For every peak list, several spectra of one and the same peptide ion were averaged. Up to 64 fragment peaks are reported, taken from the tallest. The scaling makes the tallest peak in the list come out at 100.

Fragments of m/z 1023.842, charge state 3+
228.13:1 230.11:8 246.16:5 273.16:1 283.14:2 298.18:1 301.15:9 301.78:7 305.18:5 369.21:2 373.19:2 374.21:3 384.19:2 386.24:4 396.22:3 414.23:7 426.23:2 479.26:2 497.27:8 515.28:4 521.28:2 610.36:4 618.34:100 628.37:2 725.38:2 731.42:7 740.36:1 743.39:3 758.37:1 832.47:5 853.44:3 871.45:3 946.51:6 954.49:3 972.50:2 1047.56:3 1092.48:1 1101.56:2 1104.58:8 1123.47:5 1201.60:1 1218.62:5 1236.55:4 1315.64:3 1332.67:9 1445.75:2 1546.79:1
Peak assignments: 618.34 -> y5; 1332.67 -> y12; 301.15 -> b4; 1104.58 -> y10; 497.27 -> b6-H2O; 230.11 -> b3; 731.42 -> y6; 414.23 -> b5; 946.51 -> y8; 1218.62 -> y11; 246.16 -> y2; 832.47 -> y7; 610.36 -> b7-H2O; 386.24 -> a5; 515.28 -> b6; 743.39 -> b8; 1315.64 -> y12-NH3; 1047.56 -> y9; 396.22 -> b5-H2O; 374.21 -> y3; 853.44 -> b10-H2O; 954.49 -> b11-H2O; 871.45 -> b10; 1101.56 -> b12-H2O; 373.19 -> int. PFQ; 972.50 -> b11; 628.37 -> b7; 1445.75 -> y13; 283.14 -> b4-H2O; 521.28 -> y4; 426.23 -> int. NTIP; 725.38 -> b8-H2O; 1201.60 -> y11-NH3; 273.16 -> a4; 1546.79 -> y14; 228.13 -> int. LN
Leading candidate: TGAALTLDGATFSSETTLNNGTNTIPFQAR (confident, 99%)
Molecular formula: C131H209N37O48
Share of listed intensity explained: 88%
From protein: Type-1 fimbrial protein, A chain (fimA, P04128)
Protein positions: 130-159
Taxon: Escherichia coli
Order not fixed by the main ion series: T1-A3, G9-A10, F12-T16, A29-R30

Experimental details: The sample was sourced from Escherichia coli. These are HCD spectra.